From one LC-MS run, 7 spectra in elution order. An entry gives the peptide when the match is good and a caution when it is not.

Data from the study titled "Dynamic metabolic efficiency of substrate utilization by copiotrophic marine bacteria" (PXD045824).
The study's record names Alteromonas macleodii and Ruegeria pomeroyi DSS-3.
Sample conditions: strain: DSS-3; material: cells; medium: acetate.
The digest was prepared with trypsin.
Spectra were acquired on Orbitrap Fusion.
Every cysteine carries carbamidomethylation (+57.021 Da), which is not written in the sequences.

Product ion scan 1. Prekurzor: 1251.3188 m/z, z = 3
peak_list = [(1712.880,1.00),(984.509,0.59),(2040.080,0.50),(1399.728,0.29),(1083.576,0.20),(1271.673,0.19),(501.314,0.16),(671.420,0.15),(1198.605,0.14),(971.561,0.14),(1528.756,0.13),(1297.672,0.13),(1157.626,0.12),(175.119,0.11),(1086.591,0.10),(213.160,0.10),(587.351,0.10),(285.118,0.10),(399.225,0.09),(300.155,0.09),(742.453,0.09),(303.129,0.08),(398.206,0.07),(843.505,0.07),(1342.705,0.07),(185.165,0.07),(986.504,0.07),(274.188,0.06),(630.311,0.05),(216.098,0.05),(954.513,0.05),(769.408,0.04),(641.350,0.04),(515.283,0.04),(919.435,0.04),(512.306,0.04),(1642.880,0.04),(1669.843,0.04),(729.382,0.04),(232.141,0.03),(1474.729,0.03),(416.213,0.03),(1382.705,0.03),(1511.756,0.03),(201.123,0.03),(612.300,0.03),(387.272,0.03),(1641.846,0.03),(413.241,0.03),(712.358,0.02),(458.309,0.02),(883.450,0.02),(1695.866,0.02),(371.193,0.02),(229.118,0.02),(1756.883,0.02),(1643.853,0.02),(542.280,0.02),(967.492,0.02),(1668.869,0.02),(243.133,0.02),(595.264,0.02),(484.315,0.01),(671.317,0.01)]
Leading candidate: none found
Measured neutral mass: 3750.935 Da

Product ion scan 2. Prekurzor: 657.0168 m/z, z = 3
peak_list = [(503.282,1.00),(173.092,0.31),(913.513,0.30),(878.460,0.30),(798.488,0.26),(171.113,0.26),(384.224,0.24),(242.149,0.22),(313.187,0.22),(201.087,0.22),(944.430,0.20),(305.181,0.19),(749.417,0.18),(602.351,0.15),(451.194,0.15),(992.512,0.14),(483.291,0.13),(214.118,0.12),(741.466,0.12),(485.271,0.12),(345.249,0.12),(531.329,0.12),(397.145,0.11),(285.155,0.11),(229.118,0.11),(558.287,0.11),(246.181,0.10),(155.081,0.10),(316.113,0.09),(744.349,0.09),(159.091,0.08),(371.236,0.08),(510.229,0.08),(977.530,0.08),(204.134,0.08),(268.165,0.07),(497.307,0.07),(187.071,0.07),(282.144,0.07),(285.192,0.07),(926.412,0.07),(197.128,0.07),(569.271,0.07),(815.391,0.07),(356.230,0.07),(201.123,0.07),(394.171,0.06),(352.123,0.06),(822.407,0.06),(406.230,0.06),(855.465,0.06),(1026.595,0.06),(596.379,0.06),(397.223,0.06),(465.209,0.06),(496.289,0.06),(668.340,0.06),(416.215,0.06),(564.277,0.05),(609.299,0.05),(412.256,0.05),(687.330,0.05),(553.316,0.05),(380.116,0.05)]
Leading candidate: unknown
Measured neutral mass: 1968.029 Da
Several fragments fit a peptide of similar m/z: AEDAKTAAGELDGPLWVVK, 3+, precursor 657.35. Ions: b2 201.087; y2 246.181; b3 316.113; y3 345.249; y4 531.329; b7 687.330; y6 741.466; y7 798.488; b9 815.391; y8 913.513; b10 944.430; y9 1026.595

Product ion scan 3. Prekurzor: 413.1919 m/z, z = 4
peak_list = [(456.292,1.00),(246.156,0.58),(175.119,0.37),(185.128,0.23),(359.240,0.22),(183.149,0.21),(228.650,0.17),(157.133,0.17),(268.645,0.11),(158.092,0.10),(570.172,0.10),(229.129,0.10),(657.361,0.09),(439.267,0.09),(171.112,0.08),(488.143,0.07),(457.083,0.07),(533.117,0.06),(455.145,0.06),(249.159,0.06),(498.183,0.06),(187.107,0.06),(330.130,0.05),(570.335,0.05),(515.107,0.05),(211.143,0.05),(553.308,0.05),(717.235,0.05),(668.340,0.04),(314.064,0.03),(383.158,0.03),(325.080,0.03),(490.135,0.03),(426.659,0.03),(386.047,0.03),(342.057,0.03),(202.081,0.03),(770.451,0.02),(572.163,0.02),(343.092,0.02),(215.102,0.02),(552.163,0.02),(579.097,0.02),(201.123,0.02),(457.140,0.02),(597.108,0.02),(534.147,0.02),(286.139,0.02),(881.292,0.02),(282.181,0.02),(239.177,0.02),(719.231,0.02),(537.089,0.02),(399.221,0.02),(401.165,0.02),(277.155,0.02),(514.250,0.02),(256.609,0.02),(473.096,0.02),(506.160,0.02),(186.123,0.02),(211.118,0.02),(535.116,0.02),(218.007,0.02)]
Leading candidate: no reliable match
Measured neutral mass: 1648.738 Da

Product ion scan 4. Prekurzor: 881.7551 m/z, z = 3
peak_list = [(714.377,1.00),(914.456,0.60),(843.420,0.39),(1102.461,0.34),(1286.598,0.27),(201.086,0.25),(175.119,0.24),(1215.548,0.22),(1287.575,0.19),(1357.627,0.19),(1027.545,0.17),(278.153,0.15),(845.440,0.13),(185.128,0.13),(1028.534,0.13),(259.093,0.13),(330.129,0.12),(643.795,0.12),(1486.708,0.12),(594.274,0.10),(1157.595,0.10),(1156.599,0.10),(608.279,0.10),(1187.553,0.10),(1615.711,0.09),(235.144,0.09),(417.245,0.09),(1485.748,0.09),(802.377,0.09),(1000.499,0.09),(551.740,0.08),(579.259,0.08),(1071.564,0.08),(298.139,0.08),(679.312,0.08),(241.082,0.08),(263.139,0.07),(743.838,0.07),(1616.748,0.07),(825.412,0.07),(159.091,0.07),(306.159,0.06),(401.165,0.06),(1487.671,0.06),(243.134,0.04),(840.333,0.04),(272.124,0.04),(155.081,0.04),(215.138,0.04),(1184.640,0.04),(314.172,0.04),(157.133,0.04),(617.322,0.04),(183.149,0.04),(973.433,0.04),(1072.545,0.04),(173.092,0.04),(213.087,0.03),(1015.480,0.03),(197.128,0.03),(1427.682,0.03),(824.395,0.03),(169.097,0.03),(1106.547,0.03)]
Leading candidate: unassigned
Measured neutral mass: 2642.243 Da
Several fragments fit a peptide of similar m/z: VYLDTHDEEIAAEELAEPAELER, 3+, precursor 881.42. Ions: y1 175.119; b2 263.139; y3 417.245; y5 617.322; y6 714.377; y7 843.420; y8 914.456; b8 973.433; y9 1027.545; b9 1102.461; b10 1215.548; b11 1286.598; b12 1357.627; b14 1615.711

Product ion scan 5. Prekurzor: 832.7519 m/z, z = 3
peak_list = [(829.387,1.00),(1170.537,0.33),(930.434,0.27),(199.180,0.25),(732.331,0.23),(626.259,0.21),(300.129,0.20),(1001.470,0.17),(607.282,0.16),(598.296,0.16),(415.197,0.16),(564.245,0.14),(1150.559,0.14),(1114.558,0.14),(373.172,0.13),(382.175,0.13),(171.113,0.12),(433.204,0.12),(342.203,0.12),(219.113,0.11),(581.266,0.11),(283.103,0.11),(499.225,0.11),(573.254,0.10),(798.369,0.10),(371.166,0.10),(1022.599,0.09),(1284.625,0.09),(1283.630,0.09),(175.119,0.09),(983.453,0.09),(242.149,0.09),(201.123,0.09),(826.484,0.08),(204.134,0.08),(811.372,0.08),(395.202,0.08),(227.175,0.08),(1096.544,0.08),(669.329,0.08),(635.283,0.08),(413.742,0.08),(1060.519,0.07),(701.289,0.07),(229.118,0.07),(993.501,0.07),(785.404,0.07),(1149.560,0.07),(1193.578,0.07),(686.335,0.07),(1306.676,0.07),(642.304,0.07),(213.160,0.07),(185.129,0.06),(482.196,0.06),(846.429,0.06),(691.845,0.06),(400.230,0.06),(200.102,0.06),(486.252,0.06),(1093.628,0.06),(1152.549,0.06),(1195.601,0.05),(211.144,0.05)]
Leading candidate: none found
Measured neutral mass: 2495.234 Da

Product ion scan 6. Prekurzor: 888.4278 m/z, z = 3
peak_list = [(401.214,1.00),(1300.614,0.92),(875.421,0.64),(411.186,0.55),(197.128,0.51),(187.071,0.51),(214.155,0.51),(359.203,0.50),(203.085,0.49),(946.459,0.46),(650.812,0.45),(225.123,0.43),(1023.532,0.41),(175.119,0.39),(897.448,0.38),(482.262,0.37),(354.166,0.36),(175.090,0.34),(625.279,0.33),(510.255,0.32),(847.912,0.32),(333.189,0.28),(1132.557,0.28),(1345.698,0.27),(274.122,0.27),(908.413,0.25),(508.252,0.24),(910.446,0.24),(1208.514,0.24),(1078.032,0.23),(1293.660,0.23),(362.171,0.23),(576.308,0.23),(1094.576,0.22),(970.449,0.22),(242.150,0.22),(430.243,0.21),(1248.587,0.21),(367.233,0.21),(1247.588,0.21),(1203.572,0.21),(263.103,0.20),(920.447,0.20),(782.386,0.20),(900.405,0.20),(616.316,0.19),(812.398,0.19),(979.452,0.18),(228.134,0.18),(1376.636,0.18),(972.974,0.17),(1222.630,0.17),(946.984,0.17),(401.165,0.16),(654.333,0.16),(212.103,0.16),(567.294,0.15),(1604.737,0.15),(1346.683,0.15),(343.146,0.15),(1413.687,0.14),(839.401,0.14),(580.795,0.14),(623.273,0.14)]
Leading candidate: not identified
Measured neutral mass: 2662.262 Da
Several fragments fit a peptide of similar m/z: MAASAADVINLDLEDSVAPSDKDSAR, 3+, precursor 887.76. Ions: y1 175.119; b2 203.085; b3 274.122; y3 333.189; y5 576.308; y8 875.421; y9 946.459; y11 1132.557; y12 1247.588; y13 1376.636; y15 1604.737

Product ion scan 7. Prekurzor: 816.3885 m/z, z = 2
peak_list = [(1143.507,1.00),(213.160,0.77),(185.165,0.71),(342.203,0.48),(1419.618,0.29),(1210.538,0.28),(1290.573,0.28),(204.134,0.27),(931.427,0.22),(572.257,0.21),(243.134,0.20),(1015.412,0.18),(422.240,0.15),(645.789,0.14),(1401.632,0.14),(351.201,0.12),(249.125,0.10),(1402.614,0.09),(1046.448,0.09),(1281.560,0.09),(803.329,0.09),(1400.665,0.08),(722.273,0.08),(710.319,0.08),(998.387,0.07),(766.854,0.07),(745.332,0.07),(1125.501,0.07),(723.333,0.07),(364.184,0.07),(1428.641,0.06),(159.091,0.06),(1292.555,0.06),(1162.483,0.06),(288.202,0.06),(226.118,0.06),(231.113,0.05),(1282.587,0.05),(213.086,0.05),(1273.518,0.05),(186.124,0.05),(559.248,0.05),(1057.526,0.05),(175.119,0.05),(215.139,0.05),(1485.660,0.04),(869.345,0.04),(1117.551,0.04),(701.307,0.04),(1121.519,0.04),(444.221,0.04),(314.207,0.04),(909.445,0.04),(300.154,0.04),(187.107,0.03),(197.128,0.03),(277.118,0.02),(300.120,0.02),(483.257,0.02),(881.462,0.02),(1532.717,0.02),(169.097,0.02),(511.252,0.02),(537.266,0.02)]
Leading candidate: no confident match
Measured neutral mass: 1630.762 Da